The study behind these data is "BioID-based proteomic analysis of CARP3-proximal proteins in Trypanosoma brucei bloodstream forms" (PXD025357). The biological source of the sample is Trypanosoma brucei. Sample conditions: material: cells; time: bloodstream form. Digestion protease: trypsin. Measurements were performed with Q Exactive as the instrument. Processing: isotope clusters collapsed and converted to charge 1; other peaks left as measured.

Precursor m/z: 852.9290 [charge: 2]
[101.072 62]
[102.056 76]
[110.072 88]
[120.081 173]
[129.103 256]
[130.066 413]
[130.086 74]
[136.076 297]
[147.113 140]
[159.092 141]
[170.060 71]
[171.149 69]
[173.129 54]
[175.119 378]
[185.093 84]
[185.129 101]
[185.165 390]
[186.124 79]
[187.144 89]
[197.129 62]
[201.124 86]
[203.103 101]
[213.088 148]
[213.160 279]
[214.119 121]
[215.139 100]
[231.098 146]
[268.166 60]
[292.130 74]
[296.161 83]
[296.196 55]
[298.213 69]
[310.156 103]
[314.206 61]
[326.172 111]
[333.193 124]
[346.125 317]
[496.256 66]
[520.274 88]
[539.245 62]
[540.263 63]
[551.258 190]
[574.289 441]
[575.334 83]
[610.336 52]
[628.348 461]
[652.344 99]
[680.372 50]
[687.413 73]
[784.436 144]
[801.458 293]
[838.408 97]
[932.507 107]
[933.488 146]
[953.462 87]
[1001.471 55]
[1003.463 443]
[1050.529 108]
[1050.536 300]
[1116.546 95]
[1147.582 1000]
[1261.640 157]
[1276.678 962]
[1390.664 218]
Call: IVTEDPPGASEIWYK (near certain)
PTMs: none
Calculated mass: 1703.8407 Da
Precursor mass error: +1.6 ppm
Cleavages seen: 7 of 14
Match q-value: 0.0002
Protein: F-box domain-containing protein (Tb11.01.5150, Q382I2)
Location: 503-517
Order not fixed by the main ion series: I1-V2, E4-D5, G8-I12, W13-Y14
Fragment annotation:
[101.072 62] (unknown)
[102.056 76] (imm. E)
[110.072 88] (unknown)
[120.081 173] (unknown)
[129.103 256] (y1-H2O)
[130.066 413] (unknown)
[130.086 74] (y1-NH3)
[136.076 297] (imm. Y)
[147.113 140] (y1)
[159.092 141] (imm. W)
[170.060 71] (unknown)
[171.149 69] (unknown)
[173.129 54] (unknown)
[175.119 378] (unknown)
[185.093 84] (unknown)
[185.129 101] (unknown)
[185.165 390] (a2)
[186.124 79] (unknown)
[187.144 89] (unknown)
[197.129 62] (unknown)
[201.124 86] (unknown)
[203.103 101] (unknown)
[213.088 148] (unknown)
[213.160 279] (b2)
[214.119 121] (unknown)
[215.139 100] (unknown)
[231.098 146] (unknown)
[268.166 60] (unknown)
[292.130 74] (unknown)
[296.161 83] (unknown)
[296.196 55] (b3-H2O)
[298.213 69] (unknown)
[310.156 103] (unknown)
[314.206 61] (b3)
[326.172 111] (unknown)
[333.193 124] (unknown)
[346.125 317] (int. TED)
[496.256 66] (y3)
[520.274 88] (unknown)
[539.245 62] (int. PPGASE)
[540.263 63] (b5-H2O)
[551.258 190] (unknown)
[574.289 441] (y10(2+))
[575.334 83] (unknown)
[610.336 52] (unknown)
[628.348 461] (unknown)
[652.344 99] (unknown)
[680.372 50] (unknown)
[687.413 73] (unknown)
[784.436 144] (unknown)
[801.458 293] (unknown)
[838.408 97] (unknown)
[932.507 107] (unknown)
[933.488 146] (unknown)
[953.462 87] (y8)
[1001.471 55] (unknown)
[1003.463 443] (unknown)
[1050.529 108] (y9)
[1050.536 300] (unknown)
[1116.546 95] (unknown)
[1147.582 1000] (y10)
[1261.640 157] (unknown)
[1276.678 962] (unknown)
[1390.664 218] (unknown)